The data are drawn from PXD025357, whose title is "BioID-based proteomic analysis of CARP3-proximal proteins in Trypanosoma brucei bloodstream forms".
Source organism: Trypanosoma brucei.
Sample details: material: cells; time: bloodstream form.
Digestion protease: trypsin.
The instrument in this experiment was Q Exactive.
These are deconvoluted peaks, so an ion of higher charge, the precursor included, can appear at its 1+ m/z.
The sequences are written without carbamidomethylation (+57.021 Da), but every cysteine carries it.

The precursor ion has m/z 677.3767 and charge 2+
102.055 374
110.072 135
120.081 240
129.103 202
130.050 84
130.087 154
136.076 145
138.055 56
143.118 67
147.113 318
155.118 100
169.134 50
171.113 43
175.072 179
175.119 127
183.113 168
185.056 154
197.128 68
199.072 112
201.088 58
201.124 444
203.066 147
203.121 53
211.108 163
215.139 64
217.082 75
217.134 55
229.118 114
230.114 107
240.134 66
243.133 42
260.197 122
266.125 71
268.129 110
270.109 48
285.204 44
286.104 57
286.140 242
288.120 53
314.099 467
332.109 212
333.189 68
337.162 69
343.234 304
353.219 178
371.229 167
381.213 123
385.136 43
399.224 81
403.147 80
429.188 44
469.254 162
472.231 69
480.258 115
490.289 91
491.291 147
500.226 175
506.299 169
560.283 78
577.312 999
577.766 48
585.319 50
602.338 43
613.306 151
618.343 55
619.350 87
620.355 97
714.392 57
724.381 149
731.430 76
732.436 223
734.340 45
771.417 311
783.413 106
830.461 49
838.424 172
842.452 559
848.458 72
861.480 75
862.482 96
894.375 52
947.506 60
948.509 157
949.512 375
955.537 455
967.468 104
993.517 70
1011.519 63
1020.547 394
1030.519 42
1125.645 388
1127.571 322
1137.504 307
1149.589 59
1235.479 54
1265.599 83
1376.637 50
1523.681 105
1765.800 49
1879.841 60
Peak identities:
- a1, 102.055
- imm H, 110.072
- y1-H2O, 129.103
- y1-NH3, 130.087
- imm Y, 136.076
- y1, 147.113
- a2, 201.124
- b2-H2O, 211.108
- b2, 229.118
- AGH internal, 266.125
- b3-H2O, 268.129
- b3, 286.140
- AGHA internal, 337.162
- y3, 343.234
- a4, 371.229
- b4-H2O, 381.213
- b4, 399.224
- GHAY internal, 429.188
- y4, 506.299
- y6, 714.392
- y7, 771.417
- y8, 842.452
- b9, 848.458
- y9, 955.537
- b10-H2O, 993.517
- b10, 1011.519
- y11, 1125.645
Best hit: EVGLLAGHAYPVK [secure, 99%]
Modifications: none
Elemental formula: C63H100N16O17
Calculated mass: 1352.7452 Da
Intensity explained: 37%
Backbone bonds with an ion: 9 of 12
Protein's organism: Trypanosoma brucei
Precursor neutral mass: 1352.739 Da
Order not shown by the fragments: E1-V2, H8-A9, P11-V12